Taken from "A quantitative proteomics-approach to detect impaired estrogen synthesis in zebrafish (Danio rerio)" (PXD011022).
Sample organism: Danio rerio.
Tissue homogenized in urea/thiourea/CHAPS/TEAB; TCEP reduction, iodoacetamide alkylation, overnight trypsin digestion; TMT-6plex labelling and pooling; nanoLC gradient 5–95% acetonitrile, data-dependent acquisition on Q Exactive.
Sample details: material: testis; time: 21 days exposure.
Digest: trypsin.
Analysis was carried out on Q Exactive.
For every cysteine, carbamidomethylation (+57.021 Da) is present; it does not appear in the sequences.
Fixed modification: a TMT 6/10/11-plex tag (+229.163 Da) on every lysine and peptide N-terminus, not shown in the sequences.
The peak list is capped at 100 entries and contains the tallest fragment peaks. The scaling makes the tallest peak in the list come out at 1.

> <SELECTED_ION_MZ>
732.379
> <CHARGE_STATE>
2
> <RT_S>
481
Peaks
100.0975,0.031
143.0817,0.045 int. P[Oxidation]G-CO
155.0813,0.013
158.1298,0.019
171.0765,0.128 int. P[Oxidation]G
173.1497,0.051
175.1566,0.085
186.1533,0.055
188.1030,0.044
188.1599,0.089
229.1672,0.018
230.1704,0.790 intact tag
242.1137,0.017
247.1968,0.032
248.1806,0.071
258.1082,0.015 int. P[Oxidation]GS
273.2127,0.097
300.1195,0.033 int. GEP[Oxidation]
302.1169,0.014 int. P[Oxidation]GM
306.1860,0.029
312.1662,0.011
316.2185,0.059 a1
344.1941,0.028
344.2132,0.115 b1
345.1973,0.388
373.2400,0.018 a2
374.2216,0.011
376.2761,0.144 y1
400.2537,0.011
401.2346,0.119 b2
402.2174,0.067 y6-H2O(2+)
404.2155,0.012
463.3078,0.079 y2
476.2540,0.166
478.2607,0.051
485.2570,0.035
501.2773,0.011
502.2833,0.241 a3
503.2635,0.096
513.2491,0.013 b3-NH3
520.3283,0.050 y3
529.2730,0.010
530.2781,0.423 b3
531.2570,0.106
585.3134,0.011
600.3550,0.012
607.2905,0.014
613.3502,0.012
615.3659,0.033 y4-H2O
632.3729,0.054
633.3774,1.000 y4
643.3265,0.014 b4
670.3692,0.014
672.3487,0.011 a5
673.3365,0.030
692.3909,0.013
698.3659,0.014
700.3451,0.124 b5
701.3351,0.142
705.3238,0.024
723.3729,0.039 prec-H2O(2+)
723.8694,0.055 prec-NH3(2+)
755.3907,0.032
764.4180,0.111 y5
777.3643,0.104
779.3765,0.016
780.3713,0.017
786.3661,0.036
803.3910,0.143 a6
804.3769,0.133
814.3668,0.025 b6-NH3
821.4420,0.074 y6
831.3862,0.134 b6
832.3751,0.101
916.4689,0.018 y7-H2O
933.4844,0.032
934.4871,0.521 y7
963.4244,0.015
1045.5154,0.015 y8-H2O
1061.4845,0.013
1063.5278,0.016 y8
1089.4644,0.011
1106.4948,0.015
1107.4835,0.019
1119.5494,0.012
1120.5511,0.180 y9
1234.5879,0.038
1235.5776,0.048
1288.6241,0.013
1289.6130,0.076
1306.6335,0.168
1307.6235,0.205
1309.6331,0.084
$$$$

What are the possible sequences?
NGEP[Oxidation]GMP[Oxidation]GSK - very likely, 90%

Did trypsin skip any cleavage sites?
No missed cleavages.

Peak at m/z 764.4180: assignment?
The signal at m/z 764.4180 is annotated y5: the last 5 residues (MPGSK), charge 1+.

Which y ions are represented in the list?
y1, y2, y3, y4, y5, y6, y7, y8 and y9.

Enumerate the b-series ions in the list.
b1, b2, b3, b4, b5 and b6.